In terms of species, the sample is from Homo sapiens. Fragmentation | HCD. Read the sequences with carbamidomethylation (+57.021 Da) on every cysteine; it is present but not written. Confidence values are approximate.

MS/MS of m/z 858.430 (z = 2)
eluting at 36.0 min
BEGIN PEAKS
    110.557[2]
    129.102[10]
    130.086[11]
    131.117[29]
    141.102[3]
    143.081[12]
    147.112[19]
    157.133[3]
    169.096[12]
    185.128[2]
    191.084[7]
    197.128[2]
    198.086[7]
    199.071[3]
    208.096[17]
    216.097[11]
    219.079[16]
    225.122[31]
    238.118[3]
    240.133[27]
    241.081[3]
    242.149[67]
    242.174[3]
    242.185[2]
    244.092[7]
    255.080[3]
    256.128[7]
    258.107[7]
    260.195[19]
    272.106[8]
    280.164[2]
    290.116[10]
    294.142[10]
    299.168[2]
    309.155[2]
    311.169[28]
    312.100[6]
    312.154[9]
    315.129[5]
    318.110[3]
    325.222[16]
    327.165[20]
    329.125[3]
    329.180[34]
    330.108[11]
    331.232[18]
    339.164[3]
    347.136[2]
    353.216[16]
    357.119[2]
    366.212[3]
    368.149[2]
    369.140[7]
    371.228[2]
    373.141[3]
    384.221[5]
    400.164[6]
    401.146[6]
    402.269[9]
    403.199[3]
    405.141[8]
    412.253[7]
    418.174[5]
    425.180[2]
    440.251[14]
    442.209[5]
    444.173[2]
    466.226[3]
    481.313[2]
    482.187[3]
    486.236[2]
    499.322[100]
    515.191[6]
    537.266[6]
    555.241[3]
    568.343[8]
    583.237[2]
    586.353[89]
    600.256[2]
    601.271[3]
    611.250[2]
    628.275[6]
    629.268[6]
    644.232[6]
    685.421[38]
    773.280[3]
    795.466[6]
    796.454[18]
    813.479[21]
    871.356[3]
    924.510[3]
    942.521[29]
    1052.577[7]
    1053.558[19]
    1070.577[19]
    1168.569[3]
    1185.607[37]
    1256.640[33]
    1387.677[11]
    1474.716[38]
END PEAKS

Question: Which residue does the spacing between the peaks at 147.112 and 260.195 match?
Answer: Gap: 113.083 | Match: leucine or isoleucine (L/I) | Residue mass: 113.084

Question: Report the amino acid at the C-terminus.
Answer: Lysine (K)

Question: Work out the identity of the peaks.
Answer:
y1-18: 129.102
y1-17: 130.086
internal-PA-28: 141.102
internal-AA: 143.081
y1: 147.112
internal-AI-28: 157.133
internal-PA: 169.096
internal-AI: 185.128
internal-SM-28: 191.084
internal-QS-18: 198.086
internal-QS: 216.097
internal-SM: 219.079
b2-17: 225.122
internal-SPA-18: 238.118
internal-PAA: 240.133
b2: 242.149
y2-18: 242.185
internal-DQ: 244.092
internal-SPA: 256.128
internal-QE: 258.107
y2: 260.195
internal-SMA-18: 272.106
internal-SMA: 290.116
b3-18: 311.169
b3-17: 312.154
internal-ADQ: 315.129
internal-MAD: 318.110
internal-SPAA: 327.165
internal-QSM-18: 329.125
b3: 329.180
y3: 331.232
internal-QSM: 347.136
internal-PAAI: 353.216
y4: 402.269
internal-SMAD: 405.141
internal-QSMA: 418.174
b4-18: 442.209
internal-ADQE: 444.173
y5: 499.322
y6-18: 568.343
y6: 586.353
b6-18: 628.275
y7: 685.421
y8-18: 795.466
y8-17: 796.454
y8: 813.479
y9-18: 924.510
y9: 942.521
y10-18: 1052.577
y10-17: 1053.558
y10: 1070.577
y11-17: 1168.569
y11: 1185.607
y12: 1256.640
y13: 1387.677
y14: 1474.716

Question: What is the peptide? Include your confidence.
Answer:
- LQSMADQEQVSPAAIK 99%

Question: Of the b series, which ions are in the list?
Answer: b2 and b3.

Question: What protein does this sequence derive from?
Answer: Pyrroline-5-carboxylate reductase 1, mitochondrial (PYCR1, P32322), residues 268 to 283.

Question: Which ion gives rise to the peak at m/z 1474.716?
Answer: The signal at m/z 1474.716 is annotated y14: the last 14 residues (SMADQEQVSPAAIK), charge 1+.

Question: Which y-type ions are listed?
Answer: y1, y2, y3, y4, y5, y6, y7, y8, y9, y10, y11, y12, y13 and y14.